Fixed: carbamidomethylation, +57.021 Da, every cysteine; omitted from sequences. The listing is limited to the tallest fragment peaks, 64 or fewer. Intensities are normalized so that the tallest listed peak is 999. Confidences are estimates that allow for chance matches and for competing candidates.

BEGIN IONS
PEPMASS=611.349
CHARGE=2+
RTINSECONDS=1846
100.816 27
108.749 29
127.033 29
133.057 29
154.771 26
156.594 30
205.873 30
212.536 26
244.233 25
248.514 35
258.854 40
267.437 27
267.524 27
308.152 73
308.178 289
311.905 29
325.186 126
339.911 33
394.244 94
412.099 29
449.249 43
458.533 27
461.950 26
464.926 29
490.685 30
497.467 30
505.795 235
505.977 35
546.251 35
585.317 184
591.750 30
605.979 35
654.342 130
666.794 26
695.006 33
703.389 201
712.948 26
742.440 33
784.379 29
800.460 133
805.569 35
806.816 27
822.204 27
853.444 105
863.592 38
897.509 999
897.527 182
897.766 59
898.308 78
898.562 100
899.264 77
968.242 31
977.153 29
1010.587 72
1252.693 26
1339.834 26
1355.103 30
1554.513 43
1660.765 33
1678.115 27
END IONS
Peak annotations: y7 = 703.389 | y8 = 800.460 | y9 = 897.509 | y9++ = 449.249 | y10 = 1010.587 | y10++ = 505.795 | b3 = 325.186
Candidates, best first:
1) NPLPPSVGVVDK (90%)
Mods: none; Share of listed intensity explained: 41%; Bonds covered: 4 of 11; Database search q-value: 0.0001; Source protein: SERPINE1 mRNA-binding protein 1 (SERBP1, Q8NC51); Protein's organism: Homo sapiens; Observed mass: 1220.683 Da; Order taken from the database: N1-P2, S6-K12

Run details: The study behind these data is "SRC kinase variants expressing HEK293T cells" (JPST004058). Sample origin: Homo sapiens. Experimental condition: strain: HEK293T; material: cell lysate; extract: TiO2 phosphopeptide enrichment. Peptides were generated by digestion with trypsin.